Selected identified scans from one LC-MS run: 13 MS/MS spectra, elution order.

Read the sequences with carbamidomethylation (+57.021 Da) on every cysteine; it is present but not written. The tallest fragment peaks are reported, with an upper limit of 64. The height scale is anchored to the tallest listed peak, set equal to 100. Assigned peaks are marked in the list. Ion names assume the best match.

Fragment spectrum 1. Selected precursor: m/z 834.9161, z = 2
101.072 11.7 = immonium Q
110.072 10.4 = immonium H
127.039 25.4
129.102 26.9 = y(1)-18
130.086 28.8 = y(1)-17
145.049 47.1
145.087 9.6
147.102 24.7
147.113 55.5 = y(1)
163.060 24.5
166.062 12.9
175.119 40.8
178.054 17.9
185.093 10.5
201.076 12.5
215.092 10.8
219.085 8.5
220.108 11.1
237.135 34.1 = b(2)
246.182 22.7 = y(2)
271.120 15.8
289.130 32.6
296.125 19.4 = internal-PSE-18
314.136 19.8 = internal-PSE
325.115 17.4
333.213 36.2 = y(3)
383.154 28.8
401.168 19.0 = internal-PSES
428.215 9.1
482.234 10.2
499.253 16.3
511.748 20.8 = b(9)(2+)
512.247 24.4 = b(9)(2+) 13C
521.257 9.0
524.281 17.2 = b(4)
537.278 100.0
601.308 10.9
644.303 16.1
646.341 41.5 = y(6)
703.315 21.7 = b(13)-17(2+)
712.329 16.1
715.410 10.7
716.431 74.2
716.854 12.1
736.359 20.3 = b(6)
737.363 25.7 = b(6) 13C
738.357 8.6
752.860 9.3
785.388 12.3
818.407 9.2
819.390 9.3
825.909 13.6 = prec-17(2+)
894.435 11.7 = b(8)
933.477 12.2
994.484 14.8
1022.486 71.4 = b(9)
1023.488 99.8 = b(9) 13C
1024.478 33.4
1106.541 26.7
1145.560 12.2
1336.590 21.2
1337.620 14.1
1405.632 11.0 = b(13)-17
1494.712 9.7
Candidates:
1. VHMRPDSAQPSESVK as its M+1 isotope [secure]
Chemical formula: C69H114N22O24S
Calculated monoisotopic mass: 1666.8097 Da
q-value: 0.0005
Protein: Uncharacterized protein (CHLRE_09g387912v5, A0A2K3DDV8)
Residues: 1403-1417
Observed mass: 1667.818 Da (M+1 peak)
Order not fixed by the main ion series: V1-H2, M3-R4, P5-D6, S7-A8, P10-E12

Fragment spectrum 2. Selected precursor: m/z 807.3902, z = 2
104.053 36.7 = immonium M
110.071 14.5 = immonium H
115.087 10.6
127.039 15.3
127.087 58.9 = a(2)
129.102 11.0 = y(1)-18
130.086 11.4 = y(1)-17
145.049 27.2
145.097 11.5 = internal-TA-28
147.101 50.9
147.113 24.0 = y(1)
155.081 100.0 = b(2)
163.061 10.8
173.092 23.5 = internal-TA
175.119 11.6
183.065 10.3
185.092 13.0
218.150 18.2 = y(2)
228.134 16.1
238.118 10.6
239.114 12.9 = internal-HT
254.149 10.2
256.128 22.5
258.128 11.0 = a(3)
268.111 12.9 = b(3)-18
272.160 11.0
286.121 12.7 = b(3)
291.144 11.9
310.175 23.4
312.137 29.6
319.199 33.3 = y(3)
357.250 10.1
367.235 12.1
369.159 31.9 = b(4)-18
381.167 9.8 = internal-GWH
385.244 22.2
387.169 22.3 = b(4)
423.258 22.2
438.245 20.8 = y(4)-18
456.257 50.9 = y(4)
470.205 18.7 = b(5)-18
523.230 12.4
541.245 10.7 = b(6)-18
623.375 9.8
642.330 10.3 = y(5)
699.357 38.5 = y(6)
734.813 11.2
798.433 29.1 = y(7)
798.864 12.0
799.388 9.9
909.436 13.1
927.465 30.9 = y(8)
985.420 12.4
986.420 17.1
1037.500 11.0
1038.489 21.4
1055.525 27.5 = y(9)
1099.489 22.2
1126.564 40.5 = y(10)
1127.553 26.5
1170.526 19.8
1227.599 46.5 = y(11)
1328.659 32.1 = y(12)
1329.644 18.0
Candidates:
1. GPMTTAQEVGWHTAK [secure]
Chemical formula: C70H108N20O22S
Calculated monoisotopic mass: 1612.7668 Da
Precursor mass error: -0.6 ppm
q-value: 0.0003
Protein: Uncharacterized protein (CHLRE_06g283100v5, A8J250)
Residues: 149-163
Observed mass: 1612.766 Da
Order not fixed by the main ion series: G1-P2

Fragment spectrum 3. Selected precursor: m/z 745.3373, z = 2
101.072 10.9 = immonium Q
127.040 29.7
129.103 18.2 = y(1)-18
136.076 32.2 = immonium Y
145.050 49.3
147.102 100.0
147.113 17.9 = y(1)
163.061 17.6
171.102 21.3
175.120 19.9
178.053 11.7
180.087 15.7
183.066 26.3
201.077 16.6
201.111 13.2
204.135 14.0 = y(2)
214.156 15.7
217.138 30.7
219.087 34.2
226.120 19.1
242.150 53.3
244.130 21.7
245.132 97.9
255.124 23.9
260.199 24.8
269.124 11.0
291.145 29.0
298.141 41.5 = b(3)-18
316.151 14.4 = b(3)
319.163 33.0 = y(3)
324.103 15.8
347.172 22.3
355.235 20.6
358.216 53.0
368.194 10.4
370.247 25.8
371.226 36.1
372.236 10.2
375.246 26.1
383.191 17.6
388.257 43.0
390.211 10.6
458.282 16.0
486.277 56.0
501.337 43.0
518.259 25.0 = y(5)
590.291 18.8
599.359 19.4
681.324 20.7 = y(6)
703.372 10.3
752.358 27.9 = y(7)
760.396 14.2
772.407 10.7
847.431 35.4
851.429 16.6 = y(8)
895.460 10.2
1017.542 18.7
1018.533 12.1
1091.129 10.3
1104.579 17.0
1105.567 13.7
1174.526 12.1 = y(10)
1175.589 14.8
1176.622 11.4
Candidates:
1. DSIYCVAYAQN(+0.98)GK [secure]
Chemical formula: C64H96N16O23S
Calculated monoisotopic mass: 1488.6555 Da
Precursor mass error: +3.1 ppm
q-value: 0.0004
Protein: Intraflagellar transport protein 122 homolog (IFT122, H9CTG6)
Residues: 60-72
Observed mass: 1488.660 Da
Order not fixed by the main ion series: D1-I3, Y4-C5, A9-Q10

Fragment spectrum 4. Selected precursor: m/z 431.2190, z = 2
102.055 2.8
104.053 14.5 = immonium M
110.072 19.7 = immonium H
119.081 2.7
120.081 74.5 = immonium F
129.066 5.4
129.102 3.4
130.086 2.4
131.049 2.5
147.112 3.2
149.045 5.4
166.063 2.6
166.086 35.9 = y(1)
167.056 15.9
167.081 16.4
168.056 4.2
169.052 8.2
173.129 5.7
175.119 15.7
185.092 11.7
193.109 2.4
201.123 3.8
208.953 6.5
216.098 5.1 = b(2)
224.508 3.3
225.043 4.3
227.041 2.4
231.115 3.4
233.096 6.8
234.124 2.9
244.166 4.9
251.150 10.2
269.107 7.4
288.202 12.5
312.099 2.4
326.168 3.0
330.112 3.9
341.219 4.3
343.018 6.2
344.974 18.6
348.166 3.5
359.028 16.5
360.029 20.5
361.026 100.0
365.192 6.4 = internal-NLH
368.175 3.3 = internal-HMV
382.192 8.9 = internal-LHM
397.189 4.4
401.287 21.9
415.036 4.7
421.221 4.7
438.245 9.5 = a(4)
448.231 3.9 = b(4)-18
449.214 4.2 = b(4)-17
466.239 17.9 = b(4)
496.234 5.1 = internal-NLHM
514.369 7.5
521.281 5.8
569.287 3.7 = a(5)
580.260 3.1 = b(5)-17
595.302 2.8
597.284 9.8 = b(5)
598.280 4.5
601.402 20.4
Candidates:
1. TNLHMVF [probable]
Chemical formula: C39H60N10O10S
Calculated monoisotopic mass: 860.4215 Da
Precursor mass error: +2.3 ppm
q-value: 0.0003
Observed mass: 860.423 Da
Order not fixed by the main ion series: T1-N2, L3-H4

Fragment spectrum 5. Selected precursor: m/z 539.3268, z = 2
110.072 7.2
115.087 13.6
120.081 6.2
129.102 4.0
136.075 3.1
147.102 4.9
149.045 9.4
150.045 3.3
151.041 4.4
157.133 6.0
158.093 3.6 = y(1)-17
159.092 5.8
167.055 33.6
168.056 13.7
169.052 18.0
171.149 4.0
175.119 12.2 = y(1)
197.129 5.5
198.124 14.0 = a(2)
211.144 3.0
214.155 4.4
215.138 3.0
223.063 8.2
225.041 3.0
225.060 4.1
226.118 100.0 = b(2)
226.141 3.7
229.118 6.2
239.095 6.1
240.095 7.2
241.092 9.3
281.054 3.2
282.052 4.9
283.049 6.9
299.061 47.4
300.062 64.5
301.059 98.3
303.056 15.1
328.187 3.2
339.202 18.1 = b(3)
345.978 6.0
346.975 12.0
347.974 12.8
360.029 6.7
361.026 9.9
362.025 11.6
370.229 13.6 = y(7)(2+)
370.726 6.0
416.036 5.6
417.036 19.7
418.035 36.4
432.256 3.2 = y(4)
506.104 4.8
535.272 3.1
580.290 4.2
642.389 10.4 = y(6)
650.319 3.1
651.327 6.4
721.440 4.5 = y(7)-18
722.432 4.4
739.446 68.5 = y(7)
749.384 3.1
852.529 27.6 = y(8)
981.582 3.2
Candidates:
1. PQLPPLTGVR [secure]
Chemical formula: C49H84N14O13
Calculated monoisotopic mass: 1076.6342 Da
Precursor mass error: +4.5 ppm
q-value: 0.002
Protein: Uncharacterized protein (CHLRE_12g545850v5, A8IY81)
Residues: 253-262
Observed mass: 1076.639 Da
Order not fixed by the main ion series: P1-Q2, P5-L6, T7-V9

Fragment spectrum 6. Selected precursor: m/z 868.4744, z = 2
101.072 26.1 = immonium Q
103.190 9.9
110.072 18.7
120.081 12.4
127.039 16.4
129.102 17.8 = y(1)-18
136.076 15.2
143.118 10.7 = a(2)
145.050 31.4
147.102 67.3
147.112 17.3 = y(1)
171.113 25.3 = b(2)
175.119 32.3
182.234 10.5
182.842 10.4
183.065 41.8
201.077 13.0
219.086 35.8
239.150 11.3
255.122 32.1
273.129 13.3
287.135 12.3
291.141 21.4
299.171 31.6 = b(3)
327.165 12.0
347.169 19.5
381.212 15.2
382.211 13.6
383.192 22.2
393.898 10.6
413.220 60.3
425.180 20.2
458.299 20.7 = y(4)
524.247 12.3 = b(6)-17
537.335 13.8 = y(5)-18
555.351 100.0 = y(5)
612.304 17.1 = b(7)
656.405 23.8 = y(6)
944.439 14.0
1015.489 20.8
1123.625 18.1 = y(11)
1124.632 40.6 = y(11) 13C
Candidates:
1. AVQAGNAPDALATPPLTK as its M+1 isotope [probable]
Chemical formula: C76H127N21O25
Calculated monoisotopic mass: 1733.9312 Da
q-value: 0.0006
Protein: Uncharacterized protein (CHLRE_11g467580v5, A0A2K3D7D0)
Residues: 1811-1828
Observed mass: 1734.934 Da (M+1 peak)
Order not fixed by the main ion series: A1-V2, A4-A7, P8-A12, P15-T17

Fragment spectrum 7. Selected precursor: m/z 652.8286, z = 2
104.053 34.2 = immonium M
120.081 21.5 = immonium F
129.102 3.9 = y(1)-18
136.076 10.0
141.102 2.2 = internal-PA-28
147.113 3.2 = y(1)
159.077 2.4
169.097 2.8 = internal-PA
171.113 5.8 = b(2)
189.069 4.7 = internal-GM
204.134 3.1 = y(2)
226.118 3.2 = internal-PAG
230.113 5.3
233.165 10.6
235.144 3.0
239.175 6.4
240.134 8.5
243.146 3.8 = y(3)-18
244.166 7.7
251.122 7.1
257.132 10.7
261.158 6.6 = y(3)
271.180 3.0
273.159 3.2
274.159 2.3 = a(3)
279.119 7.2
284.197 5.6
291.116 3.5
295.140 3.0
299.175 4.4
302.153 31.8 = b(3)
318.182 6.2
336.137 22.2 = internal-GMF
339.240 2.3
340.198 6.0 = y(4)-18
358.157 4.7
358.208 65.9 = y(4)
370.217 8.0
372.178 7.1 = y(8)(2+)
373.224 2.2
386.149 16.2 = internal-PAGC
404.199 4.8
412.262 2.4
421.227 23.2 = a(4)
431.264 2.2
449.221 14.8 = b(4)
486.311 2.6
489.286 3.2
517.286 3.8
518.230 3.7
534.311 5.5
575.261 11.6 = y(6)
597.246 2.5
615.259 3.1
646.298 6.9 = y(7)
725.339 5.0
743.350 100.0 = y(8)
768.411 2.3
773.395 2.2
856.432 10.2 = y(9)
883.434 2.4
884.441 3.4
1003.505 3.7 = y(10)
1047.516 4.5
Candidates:
1. LGMFIPAGCPGGK [secure]
Chemical formula: C58H93N15O15S2
Calculated monoisotopic mass: 1303.6417 Da
Precursor mass error: +0.7 ppm
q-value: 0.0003
Protein: Uncharacterized protein (CHLRE_02g144450v5, A8J0T8)
Residues: 150-162
Observed mass: 1303.643 Da
Order not fixed by the main ion series: L1-G2, G8-C9

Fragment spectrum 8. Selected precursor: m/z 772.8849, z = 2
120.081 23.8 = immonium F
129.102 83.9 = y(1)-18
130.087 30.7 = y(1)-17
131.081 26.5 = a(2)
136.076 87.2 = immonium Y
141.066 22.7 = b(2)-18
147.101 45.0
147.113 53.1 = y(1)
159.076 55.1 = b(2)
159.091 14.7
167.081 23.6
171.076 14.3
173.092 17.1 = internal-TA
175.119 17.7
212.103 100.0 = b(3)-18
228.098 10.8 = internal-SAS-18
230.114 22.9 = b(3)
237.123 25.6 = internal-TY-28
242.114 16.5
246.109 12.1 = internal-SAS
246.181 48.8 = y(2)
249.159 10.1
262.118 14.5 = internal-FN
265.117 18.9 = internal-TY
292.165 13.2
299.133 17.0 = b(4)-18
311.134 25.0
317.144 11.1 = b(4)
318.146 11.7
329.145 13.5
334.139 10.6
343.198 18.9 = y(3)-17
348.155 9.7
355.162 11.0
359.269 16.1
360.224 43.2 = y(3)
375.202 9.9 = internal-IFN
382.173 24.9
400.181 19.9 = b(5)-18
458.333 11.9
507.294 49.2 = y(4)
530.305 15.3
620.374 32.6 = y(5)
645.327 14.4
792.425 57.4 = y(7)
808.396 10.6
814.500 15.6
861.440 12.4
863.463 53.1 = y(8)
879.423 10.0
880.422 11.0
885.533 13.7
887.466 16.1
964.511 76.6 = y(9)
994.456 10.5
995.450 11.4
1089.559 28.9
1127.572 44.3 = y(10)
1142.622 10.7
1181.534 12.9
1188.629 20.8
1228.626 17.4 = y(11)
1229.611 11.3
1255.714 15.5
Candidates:
1. ASASTYTAGDIFNVK [secure]
Chemical formula: C68H105N17O24
Calculated monoisotopic mass: 1543.7518 Da
Precursor mass error: +2.2 ppm
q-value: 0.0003
Observed mass: 1543.755 Da
Order not fixed by the main ion series: A1-S2, G9-D10

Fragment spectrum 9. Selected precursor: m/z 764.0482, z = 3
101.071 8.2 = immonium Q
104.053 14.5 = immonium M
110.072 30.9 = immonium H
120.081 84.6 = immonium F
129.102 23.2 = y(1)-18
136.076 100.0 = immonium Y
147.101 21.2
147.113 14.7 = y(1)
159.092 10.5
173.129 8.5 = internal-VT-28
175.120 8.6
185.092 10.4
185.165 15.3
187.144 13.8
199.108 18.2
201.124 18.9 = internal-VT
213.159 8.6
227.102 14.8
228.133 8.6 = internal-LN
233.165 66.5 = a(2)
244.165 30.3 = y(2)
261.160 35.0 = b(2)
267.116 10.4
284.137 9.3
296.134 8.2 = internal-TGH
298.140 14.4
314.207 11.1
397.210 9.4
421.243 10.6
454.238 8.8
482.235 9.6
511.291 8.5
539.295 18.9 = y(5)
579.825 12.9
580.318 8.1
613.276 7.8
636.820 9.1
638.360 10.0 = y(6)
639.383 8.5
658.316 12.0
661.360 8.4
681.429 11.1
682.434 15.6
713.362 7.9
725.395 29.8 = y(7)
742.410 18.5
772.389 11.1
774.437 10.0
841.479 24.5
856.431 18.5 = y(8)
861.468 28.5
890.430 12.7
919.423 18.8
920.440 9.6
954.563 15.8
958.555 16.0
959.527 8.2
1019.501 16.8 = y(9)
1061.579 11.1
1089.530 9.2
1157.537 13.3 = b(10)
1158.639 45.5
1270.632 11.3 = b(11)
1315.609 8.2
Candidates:
1. FLLNMQHSEGIYMSVTGHPK as its M+1 isotope [probable]
Chemical formula: C102H157N27O29S2
Calculated monoisotopic mass: 2288.1082 Da
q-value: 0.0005
Protein: Uncharacterized protein (CHLRE_07g321400v5, A0A2K3DJ22)
Residues: 1299-1318
Observed mass: 2289.123 Da (M+1 peak)
Order not fixed by the main ion series: F1-L2, L3-G10, T16-H18

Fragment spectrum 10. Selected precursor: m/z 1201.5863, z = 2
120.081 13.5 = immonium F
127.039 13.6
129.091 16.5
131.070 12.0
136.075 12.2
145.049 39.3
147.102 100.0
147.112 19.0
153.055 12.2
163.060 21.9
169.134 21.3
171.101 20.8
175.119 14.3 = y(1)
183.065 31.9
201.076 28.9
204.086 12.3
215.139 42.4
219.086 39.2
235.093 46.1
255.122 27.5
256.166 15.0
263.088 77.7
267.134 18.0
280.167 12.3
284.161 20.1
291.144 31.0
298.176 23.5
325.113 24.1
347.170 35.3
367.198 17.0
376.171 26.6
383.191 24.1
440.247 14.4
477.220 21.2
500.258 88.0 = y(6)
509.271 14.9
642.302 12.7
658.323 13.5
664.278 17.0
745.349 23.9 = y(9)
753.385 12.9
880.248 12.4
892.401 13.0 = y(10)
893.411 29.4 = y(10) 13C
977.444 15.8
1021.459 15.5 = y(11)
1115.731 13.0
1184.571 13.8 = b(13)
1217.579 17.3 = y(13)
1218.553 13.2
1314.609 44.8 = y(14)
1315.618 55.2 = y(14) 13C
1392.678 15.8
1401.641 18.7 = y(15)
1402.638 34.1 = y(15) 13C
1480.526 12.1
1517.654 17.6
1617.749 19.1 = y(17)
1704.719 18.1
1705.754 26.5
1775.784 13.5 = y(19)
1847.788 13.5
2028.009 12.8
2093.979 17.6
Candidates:
1. VASPVTAASTDSPPVEFGGMPGGGGR as its M+1 isotope [probable]
Chemical formula: C102H161N29O36S
Calculated monoisotopic mass: 2400.1380 Da
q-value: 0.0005
Protein: Argonaute-like protein (CHLRE_16g689647v5, A0A2K3CW87)
Residues: 636-661
Observed mass: 2401.158 Da (M+1 peak)
Order not fixed by the main ion series: V1-A7, A8-S9, T10-D11, P14-V15, G18-M20, P21-G25

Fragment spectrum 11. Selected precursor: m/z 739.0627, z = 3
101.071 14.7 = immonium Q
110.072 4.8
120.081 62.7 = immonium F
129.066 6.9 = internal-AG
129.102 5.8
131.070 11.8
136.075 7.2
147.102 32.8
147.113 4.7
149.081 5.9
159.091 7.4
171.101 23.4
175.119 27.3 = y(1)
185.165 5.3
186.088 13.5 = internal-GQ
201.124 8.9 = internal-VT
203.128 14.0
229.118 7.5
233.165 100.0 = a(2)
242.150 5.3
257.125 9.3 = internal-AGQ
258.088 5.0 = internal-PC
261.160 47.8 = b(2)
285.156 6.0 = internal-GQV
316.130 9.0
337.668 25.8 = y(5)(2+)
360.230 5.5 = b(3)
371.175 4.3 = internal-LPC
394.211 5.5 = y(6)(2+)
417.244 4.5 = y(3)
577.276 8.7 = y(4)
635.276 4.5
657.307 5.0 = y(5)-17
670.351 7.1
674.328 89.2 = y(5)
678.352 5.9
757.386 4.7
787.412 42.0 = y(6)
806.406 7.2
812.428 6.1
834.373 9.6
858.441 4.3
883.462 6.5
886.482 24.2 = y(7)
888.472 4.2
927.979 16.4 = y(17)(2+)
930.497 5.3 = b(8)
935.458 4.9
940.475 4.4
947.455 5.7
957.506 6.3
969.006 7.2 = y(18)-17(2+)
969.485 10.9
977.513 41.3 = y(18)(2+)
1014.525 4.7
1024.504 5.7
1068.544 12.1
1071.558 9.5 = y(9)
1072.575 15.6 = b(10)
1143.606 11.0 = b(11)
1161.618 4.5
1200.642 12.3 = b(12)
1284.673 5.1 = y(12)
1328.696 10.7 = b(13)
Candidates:
1. FIVTTRPDAAAGQVLPCLER as its M+1 isotope [secure]
Chemical formula: C97H160N28O29S
Calculated monoisotopic mass: 2213.1627 Da
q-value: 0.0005
Protein: NACHT domain-containing protein (CHLRE_17g723450v5, A0A2K3CQG1)
Residues: 584-603
Observed mass: 2214.166 Da (M+1 peak)
Order not fixed by the main ion series: F1-I2, T4-D8, L18-E19

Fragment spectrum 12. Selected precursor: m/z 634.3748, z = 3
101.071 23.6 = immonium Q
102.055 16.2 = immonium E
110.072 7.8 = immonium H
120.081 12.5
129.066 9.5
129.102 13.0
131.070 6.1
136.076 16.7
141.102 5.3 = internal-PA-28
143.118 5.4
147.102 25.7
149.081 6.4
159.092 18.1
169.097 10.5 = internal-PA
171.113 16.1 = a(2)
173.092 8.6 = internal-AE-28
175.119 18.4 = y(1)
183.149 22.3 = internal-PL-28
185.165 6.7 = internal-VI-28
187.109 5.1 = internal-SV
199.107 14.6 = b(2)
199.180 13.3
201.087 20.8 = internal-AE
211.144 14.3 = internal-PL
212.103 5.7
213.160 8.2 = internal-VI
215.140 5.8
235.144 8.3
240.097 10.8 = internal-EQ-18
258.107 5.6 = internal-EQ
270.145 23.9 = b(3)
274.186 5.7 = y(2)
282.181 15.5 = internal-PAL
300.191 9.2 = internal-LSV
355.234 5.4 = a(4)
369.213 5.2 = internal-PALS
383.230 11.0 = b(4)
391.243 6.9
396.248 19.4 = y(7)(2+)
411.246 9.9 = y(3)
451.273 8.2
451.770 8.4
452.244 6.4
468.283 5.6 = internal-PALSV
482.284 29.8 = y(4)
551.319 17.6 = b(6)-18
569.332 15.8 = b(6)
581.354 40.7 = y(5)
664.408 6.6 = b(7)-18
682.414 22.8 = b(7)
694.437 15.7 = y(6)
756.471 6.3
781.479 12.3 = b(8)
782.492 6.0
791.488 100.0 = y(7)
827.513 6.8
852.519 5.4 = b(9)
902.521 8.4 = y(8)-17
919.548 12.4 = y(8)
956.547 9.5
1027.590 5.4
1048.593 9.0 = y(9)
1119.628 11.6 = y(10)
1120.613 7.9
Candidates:
1. TPALSVIVAEQPLVAHVR as its M+1 isotope [secure]
Chemical formula: C86H146N24O24
Calculated monoisotopic mass: 1899.0942 Da
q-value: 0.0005
Protein: Uncharacterized protein (CHLRE_04g215250v5, A0A2K3DTS5)
Residues: 160-177
Observed mass: 1900.103 Da (M+1 peak)
Order not fixed by the main ion series: T1-P2, S5-V6

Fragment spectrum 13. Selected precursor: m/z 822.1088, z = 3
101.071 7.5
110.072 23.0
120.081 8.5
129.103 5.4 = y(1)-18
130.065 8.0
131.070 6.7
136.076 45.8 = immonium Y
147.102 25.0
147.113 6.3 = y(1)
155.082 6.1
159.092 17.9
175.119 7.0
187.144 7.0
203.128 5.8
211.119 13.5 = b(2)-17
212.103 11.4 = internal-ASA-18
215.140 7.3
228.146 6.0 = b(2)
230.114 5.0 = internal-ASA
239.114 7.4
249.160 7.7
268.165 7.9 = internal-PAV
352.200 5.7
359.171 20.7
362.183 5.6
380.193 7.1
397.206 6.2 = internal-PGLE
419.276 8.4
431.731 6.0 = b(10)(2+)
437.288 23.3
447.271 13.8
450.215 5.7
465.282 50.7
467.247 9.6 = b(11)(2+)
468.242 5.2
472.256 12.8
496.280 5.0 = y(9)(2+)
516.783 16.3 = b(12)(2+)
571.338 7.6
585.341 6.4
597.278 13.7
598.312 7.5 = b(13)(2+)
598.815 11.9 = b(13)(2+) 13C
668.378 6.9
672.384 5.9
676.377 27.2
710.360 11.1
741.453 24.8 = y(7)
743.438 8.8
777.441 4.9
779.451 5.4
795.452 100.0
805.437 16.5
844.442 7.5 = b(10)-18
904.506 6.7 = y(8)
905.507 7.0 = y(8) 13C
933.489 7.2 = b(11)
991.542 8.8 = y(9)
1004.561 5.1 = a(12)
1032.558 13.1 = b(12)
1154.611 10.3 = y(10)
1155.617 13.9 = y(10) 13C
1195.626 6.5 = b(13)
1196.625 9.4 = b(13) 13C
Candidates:
1. ARPGPASAGPAVYIYSYPGLEVVK as its M+2 isotope [probable]
Chemical formula: C115H176N28O32
Calculated monoisotopic mass: 2461.3005 Da
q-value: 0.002
Observed mass: 2463.305 Da (M+2 peak)
Order not fixed by the main ion series: A1-R2, P3-P10, P18-V23

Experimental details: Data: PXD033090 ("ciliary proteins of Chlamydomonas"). The sample originates from Chlamydomonas reinhardtii. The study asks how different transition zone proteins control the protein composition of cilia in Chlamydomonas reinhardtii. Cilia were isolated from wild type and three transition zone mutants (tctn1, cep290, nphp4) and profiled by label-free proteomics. Sample conditions: strain: 21gr (CC-1690, mt+); genotype: wild type; material: cilia. The digest was prepared with trypsin. Run on Q Exactive HF, fragmented with HCD.